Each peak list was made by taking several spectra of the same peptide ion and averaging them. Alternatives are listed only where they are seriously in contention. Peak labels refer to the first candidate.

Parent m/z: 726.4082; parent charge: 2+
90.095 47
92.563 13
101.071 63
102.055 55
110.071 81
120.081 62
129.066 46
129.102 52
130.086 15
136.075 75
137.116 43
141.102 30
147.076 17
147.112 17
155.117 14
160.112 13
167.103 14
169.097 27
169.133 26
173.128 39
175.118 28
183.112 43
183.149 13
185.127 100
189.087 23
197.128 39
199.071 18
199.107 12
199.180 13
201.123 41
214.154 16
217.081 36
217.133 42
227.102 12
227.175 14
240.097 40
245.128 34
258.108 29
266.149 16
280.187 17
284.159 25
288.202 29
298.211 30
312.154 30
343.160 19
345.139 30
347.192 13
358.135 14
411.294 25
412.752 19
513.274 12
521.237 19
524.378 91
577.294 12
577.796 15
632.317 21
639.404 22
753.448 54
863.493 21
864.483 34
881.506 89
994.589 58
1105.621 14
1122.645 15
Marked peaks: 185.127 [y1 +R(+10)]; 298.211 [y2 +L]; 411.294 [y3 +L]; 524.378 [y4 +L]; 639.404 [y5 +D]; 753.448 [y6 +N]; 881.506 [y7 +Q]; 994.589 [y8 +I]; 1122.645 [y9 +Q]; 201.123 [b2 +LS]; 863.493 [y7-18]; 864.483 [y7-17]; 1105.621 [y9-17]; 183.112 [b2-18]; 312.154 [b3-18]; 173.128 [a2]; 343.160 [int(NDL)]; 345.139 [int(SEQ)]; 358.135 [int(QND)]; 101.071 [imm(Q)]; 102.055 [imm(E)]
Proposed sequence: LSEQIQNDLLLR(+10)
Match confidence: 99%
PTMs: a heavy SILAC label on R12
Formula: C56[13C]6H108N14[15N]4O21
Protein's organism: Escherichia coli

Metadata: Sample source (organism): Escherichia coli. Which fragmentation method? HCD.